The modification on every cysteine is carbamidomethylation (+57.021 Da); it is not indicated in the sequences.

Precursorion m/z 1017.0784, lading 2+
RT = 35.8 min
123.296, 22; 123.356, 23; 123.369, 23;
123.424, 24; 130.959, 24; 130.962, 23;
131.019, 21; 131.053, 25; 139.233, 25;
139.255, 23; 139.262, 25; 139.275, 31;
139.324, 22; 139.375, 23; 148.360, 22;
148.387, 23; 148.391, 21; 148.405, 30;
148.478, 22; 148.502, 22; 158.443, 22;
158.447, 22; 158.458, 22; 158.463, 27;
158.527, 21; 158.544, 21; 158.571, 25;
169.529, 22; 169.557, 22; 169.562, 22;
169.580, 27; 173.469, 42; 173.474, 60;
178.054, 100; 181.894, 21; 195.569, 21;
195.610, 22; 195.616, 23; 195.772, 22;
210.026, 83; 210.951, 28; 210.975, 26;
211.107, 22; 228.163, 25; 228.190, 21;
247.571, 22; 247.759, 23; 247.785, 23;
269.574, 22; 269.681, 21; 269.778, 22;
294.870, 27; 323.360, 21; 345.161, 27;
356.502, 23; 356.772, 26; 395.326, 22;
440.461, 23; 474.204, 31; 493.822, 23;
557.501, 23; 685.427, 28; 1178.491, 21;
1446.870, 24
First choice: CALEIVDAILLHPLVGATK
Assignment confidence: possible, 60%
Other possibilities: -
Assigned peaks: y7+ 685.427, y14+ 1446.870, b3+ 345.161, b4+ 474.204

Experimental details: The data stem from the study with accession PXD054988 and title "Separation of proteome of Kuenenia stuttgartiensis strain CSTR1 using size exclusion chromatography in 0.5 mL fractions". The sample was taken from Candidatus Kuenenia stuttgartensis. Experimental condition: run type: fraction series; strain: CSTR1; material: cell extract; extract: size exclusion fraction F17 (0.5 mL); fraction: F17. The peptides come from proteins digested with trypsin. Instrument: Orbitrap Fusion; fragmentation: HCD.